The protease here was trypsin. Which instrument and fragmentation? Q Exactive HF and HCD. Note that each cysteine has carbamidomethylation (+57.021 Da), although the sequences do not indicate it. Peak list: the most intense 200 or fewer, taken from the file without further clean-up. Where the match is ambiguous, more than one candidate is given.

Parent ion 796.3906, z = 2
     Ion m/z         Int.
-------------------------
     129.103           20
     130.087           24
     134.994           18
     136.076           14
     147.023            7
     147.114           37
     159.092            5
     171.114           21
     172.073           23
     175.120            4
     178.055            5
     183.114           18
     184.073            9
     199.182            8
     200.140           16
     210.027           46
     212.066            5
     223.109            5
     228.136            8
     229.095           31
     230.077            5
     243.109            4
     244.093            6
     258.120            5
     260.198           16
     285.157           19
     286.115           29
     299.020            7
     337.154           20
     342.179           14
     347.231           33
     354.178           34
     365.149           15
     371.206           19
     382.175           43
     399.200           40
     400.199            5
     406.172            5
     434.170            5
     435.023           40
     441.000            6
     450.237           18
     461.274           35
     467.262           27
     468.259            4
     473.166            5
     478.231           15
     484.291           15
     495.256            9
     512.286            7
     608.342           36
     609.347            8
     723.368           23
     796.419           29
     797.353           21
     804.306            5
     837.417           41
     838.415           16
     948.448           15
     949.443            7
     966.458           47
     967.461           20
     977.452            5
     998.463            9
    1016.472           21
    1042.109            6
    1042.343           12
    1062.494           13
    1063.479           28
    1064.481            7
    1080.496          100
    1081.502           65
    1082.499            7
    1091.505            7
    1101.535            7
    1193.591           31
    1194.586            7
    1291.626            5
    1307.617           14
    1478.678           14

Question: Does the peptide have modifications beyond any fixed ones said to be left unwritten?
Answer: Nope.

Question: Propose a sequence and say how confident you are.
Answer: IGNNLNENDFNSIK
P(correct): 99%

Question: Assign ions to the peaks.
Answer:
y1-H2O: 129.10
y1-NH3: 130.09
y1: 147.11
b2: 171.11
int. GN: 172.07
int. NL-CO: 200.14
int. NL: 228.14
int. NN: 229.10
int. ND: 230.08
int. NE: 244.09
y2: 260.20
b3: 285.16
int. GNN: 286.12
int. NNL: 342.18
y3: 347.23
a4: 371.21
b4-NH3: 382.18
b4: 399.20
y4: 461.27
int. NEND: 473.17
a5: 484.29
b5-NH3: 495.26
b5: 512.29
y5: 608.34
y5 iso1: 609.35
y6: 723.37
y7: 837.42
y7 iso1: 838.42
y8-H2O: 948.45
y8-H2O iso1: 949.44
y8: 966.46
y8 iso1: 967.46
y9-H2O: 1062.49
y9-NH3: 1063.48
y9-NH3 iso1: 1064.48
y9: 1080.50
y9 iso1: 1081.50
y9 iso2: 1082.50
y10: 1193.59
y10 iso1: 1194.59

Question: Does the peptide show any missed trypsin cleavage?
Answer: No.

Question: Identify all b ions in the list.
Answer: b2, b3, b4 and b5.